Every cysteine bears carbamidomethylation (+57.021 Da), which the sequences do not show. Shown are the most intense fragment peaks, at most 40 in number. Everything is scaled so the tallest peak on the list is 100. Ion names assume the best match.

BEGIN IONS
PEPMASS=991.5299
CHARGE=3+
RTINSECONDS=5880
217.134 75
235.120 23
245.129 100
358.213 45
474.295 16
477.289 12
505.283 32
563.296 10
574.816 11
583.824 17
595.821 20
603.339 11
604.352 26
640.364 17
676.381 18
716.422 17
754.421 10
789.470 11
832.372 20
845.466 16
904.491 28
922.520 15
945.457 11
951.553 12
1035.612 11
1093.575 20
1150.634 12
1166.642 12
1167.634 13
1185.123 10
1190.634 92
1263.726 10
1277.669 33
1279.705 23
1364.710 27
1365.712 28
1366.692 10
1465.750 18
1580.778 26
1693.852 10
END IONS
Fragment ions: y4 474.295, y5 603.339, y6 716.422, y7 845.466, y9 1093.575, y10 1190.634, y10^2 595.821, y11 1277.669, y12 1364.710, y13 1465.750, y14 1580.778, y15 1693.852, y21^2 1185.123, b2 245.129, b3 358.213, b4 505.283, b5 604.352, b8 951.553, b10 1166.642, b10^2 583.824, b11^2 640.364, b13^2 754.421, b10-H2O^2 574.816, a2 217.134, a4 477.289, internal PH 235.120, internal PHISQ 563.296, internal PHISQL 676.381, y12 isotope 1365.712
Candidate peptides: {"PFIFVPHISQLLDTSSPTFELEDLVK": 0.99}
Mods: none
Chemical formula: C140H214N30O41
Calculated mass: 2971.5583 Da
Error: +3.2 ppm
Matched intensity: 82%
Cleavages seen: 17 of 25
Precursor neutral mass: 2971.568 Da

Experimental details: Taxonomy: Homo sapiens. Sample details: time: 7 h; method: label-free. The proteins underwent trypsin digestion. These are HCD spectra.